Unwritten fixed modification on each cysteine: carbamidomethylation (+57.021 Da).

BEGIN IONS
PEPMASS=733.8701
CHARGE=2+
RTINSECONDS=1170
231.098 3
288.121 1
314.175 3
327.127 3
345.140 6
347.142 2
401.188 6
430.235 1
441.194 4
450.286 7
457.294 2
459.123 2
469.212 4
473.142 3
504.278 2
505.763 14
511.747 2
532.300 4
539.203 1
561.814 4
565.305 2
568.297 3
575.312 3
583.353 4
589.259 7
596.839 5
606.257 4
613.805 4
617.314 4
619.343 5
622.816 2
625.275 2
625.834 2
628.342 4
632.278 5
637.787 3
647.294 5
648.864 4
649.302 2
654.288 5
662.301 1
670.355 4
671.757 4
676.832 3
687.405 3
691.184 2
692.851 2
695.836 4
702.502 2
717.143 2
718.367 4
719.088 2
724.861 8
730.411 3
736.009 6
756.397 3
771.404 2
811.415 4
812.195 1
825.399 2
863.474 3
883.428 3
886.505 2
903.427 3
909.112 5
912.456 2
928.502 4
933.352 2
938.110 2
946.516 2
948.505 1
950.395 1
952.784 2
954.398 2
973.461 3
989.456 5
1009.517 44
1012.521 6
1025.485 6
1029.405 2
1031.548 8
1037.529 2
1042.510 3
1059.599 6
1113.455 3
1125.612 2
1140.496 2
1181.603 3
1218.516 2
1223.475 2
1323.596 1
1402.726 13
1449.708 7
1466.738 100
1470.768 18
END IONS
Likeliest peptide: ESQLPTVM[Oxidation]DFRK
ID confidence: high
Mods: oxidation on M8
Calculated mass: 1465.7235 Da
Precursor error: +1.5 ppm
Bonds covered: 7 of 11
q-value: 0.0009
Species: Homo sapiens
Residues the ladder does not order: E1-S2, V7-M8, F10-K12
Matched peaks:
b3-H2O	327.127
b3	345.140
b4-NH3	441.194
y3	450.286
y4	565.305
y10-NH3++	617.314
y10++	625.834
precursor-H2O++	724.861
y6	811.415
y7	912.456
y8	1009.517
precursor	1466.738

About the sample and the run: The sample originates from Homo sapiens. Digestion of the proteins employed trypsin. MS/MS acquired on maXis.